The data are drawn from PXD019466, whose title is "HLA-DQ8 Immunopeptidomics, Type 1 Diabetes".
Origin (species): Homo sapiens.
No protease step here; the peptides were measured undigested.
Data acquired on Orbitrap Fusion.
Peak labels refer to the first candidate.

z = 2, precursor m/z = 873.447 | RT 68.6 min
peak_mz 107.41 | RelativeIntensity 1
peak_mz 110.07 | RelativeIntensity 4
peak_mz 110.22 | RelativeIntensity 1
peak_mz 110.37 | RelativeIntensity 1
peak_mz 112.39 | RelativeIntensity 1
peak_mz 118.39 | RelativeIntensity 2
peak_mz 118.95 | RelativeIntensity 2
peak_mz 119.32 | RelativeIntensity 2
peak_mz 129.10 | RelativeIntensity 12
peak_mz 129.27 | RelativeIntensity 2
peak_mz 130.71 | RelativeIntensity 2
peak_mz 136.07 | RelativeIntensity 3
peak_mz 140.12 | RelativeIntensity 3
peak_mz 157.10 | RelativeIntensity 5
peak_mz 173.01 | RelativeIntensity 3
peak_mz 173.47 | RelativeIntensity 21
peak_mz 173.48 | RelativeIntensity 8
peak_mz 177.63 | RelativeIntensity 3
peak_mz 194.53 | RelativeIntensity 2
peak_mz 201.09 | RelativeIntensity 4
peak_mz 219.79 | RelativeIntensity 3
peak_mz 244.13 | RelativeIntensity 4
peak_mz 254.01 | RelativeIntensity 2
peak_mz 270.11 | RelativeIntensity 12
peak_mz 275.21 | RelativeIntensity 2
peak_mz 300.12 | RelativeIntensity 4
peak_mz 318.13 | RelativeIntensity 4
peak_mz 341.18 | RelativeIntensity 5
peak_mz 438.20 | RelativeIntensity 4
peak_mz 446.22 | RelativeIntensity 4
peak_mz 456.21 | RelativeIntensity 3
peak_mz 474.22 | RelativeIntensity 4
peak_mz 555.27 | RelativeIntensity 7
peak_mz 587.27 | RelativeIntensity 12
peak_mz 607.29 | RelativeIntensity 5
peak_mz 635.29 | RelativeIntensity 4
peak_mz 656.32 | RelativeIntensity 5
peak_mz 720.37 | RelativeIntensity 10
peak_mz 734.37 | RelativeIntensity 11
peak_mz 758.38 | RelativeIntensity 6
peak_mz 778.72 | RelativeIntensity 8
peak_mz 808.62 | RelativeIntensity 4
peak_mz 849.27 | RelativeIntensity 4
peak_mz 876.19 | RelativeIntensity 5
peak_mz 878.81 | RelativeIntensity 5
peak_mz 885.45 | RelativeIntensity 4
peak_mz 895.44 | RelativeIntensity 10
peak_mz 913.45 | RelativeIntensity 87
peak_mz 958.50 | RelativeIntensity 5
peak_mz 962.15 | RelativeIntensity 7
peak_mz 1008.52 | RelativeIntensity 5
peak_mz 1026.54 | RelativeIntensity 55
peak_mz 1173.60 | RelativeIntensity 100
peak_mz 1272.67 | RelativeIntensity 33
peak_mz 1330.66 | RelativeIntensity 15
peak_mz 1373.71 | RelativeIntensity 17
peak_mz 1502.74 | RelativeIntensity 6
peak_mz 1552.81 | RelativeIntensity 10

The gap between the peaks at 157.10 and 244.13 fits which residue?
The step is 87.03; serine (S) has residue mass 87.03 and matches it.

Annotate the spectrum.
913.45 [y7]; 1026.54 [y8 +L]; 1173.60 [y9 +F]; 1272.67 [y10 +V]; 1373.71 [y11 +T]; 157.10 [b2 +GV]; 244.13 [b3 +S]; 474.22 [b5 +ET]; 1330.66 [b12]; 734.37 [b13^2 +H]; 895.44 [y7-18]; 1008.52 [y8-18]; 456.21 [b5-18]; 555.27 [b6-18]; 129.10 [a2]; 446.22 [a5]; 300.12 [int SET-18]; 318.13 [int SET]; 635.29 [int PREDH]; 110.07 [imm. H]

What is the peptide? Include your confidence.
GVSETVFLPREDHLF
Est. probability: 0.99
Other contenders: -

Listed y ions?
y7, y8, y9, y10 and y11.